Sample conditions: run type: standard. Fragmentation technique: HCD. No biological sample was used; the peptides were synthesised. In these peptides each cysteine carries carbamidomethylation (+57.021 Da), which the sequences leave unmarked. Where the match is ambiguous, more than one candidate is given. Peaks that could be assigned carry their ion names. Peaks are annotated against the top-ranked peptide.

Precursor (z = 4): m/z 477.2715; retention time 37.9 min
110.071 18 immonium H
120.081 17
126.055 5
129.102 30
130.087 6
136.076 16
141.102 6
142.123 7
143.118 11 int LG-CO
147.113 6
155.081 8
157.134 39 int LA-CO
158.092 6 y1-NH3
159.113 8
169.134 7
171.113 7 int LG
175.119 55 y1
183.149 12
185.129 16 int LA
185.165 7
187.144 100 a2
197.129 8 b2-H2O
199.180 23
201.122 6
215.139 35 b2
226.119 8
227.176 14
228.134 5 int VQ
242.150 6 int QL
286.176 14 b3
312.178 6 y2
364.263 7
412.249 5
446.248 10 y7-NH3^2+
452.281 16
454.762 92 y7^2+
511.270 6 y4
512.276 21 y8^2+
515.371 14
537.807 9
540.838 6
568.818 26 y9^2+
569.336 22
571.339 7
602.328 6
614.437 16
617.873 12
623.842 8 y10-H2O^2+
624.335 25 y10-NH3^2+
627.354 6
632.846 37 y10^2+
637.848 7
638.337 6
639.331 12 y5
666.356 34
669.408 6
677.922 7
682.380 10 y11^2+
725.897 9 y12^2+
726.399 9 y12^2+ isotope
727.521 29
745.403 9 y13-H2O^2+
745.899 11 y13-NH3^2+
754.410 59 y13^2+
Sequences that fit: {"TLALGSVQLDLRQAQHR": 0.99}
Modified residues: none
Cleavages seen: 13 of 16
Precursor neutral mass: 1905.057 Da
Order not shown by the fragments: T1-L2, L11-R12, A14-Q15